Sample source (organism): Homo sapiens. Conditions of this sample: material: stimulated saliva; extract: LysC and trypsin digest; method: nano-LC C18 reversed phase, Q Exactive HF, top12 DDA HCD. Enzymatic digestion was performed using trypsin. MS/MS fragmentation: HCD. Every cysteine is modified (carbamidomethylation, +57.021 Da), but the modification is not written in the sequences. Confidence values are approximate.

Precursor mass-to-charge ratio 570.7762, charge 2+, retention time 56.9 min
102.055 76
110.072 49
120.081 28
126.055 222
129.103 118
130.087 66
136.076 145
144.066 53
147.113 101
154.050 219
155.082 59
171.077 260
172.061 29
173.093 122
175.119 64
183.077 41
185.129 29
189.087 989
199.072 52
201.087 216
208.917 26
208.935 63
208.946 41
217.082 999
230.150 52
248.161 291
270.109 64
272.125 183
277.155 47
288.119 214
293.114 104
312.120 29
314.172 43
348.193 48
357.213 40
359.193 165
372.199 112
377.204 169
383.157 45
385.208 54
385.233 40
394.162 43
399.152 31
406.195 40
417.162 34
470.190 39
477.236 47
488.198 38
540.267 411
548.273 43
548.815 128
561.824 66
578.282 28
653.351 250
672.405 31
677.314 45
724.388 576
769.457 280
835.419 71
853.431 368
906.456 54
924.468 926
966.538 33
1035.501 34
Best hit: SEAEALYQ(deam)TK
Conf.: 0.99
Precursor mass error: +2.8 ppm; Matched intensity: 78%; Protein match: Keratin, type II cytoskeletal 2 oral (KRT76, Q01546); Location: 370-379; Species: Homo sapiens; Neutral mass: 1139.538 Da; Order taken from the database: S1-E2
Fragment ions:
| m/z | ion |
|---|---|
| 217.082 | b2 |
| 189.087 | a2 |
| 924.468 | y8 |
| 724.388 | y6 |
| 540.267 | y4 |
| 853.431 | y7 |
| 248.161 | y2 |
| 653.351 | y5 |
| 201.087 | int EA |
| 288.119 | b3 |
| 272.125 | int AEA |
| 377.204 | y3 |
| 359.193 | y3-H2O |
| 136.076 | imm Y |
| 173.093 | int EA-CO |
| 129.103 | y1-H2O |
| 293.114 | int YQ(deam) |
| 147.113 | y1 |
| 102.055 | imm E |
| 835.419 | y7-H2O |
| 130.087 | y1-NH3 |
| 270.109 | b3-H2O |
| 385.208 | int AEAL |
| 906.456 | y8-H2O |
| 230.150 | y2-H2O |
| 199.072 | b2-H2O |
| 348.193 | int ALY |
| 477.236 | int EALY |
| 277.155 | int LY |
| 394.162 | int YQ(deam)T |
| 314.172 | int EAL |
| 183.077 | int EA-H2O |
| 406.195 | int LYQ(deam) |
| 470.190 | b5-H2O |
| 488.198 | b5 |
| 417.162 | b4 |
| 1035.501 | y9-H2O |
| 399.152 | b4-H2O |
| 185.129 | int AL |